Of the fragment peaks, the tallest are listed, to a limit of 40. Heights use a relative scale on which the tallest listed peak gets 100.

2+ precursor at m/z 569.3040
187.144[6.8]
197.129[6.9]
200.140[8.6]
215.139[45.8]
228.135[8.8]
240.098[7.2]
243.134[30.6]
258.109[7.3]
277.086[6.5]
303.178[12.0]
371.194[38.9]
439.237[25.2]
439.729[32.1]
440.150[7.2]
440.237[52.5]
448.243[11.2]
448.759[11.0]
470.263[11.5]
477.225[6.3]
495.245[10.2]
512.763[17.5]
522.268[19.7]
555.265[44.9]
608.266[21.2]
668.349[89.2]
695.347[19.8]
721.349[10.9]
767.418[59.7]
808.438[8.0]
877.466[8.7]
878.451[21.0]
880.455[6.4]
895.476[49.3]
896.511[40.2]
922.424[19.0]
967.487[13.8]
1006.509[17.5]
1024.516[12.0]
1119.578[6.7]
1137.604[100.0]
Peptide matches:
* LEQVLDHQR - very high, 99%
Error: -0.3 ppm
Backbone bonds with an ion: 7 of 8
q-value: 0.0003
Residues whose order the peaks leave open: Q8-R9
Fragment ions: internal QV-CO (200.140), a2 (215.139), internal QV (228.135), internal EQ-H2O (240.098), b2 (243.134), internal EQ (258.109), y2 (303.178), b3 (371.194), y7-H2O++ (439.237), y7-NH3++ (439.729), y3 (440.237), y7++ (448.243), b4 (470.263), y8++ (512.763), y4 (555.265), y5 (668.349), y6 (767.418), y7-H2O (877.466), y7-NH3 (878.451), y7 (895.476), y8-H2O (1006.509), y8 (1024.516), precursor (1137.604)

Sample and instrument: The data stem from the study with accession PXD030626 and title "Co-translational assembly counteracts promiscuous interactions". The sample is from Saccharomyces cerevisiae. Protein digestion was performed with trypsin. Which instrument? Orbitrap Fusion Lumos. Fragments with a clear isotope pattern were recalculated as singly charged ions.